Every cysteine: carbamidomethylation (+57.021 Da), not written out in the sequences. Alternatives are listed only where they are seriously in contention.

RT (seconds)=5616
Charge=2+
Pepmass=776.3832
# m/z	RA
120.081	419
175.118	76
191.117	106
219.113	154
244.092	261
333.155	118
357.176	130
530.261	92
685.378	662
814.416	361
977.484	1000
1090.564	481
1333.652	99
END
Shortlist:
#1 FANELYEPIWNR (secure)
Chemical formula: C73H102N18O20; Monoisotopic mass: 1550.7518 Da; Mass error: +0.0 ppm; Explained intensity: 98%; Bonds covered: 7 of 11; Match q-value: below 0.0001; Measured neutral mass: 1550.752 Da
Peak labels: F immonium at 120.081, y1 at 175.118, a2 at 191.117, b2 at 219.113, internal NE at 244.092, b3 at 333.155, internal NEL at 357.176, y5 at 685.378, y6 at 814.416, y7 at 977.484, y8 at 1090.564, y10 at 1333.652

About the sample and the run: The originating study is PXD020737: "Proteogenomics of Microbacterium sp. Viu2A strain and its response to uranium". Organism: Microbacterium sp. Conditions of this sample: strain: Viu2A. The proteins underwent trypsin digestion. The instrument used was Q Exactive HF.